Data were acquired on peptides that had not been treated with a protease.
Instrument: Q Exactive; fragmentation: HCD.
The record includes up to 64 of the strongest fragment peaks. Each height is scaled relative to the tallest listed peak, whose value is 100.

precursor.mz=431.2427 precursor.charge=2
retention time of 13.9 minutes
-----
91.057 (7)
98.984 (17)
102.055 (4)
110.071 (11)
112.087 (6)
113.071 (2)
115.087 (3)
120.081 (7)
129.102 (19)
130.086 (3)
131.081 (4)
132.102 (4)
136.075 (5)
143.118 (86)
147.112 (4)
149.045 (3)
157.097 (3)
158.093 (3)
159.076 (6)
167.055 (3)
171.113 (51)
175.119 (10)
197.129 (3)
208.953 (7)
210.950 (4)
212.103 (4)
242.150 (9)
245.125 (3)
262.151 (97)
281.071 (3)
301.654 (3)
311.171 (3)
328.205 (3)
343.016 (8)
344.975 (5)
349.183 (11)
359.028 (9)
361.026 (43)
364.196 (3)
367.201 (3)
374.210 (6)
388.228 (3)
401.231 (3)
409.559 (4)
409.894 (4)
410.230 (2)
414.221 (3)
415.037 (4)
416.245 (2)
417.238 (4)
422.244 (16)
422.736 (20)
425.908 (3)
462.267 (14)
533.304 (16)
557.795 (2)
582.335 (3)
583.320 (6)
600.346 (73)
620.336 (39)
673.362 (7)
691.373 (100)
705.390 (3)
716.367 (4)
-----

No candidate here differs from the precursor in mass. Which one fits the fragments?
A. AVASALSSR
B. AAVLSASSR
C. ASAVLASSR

Best fit: A
Matched b and y fragment ions: 9 for A, 6 for B and 6 for C.

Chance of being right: 0.99
Explained peaks:
mz,ion
112.09,R-NH3 immonium
131.08,internal AS-CO
143.12,a2
158.09,y1-NH3
159.08,internal AS
171.11,b2
175.12,y1
242.15,b3
245.13,y2-NH3
262.15,y2
311.17,b4-H2O
349.18,y3
462.27,y4
533.30,y5
620.34,y6
673.36,y7-H2O
691.37,y7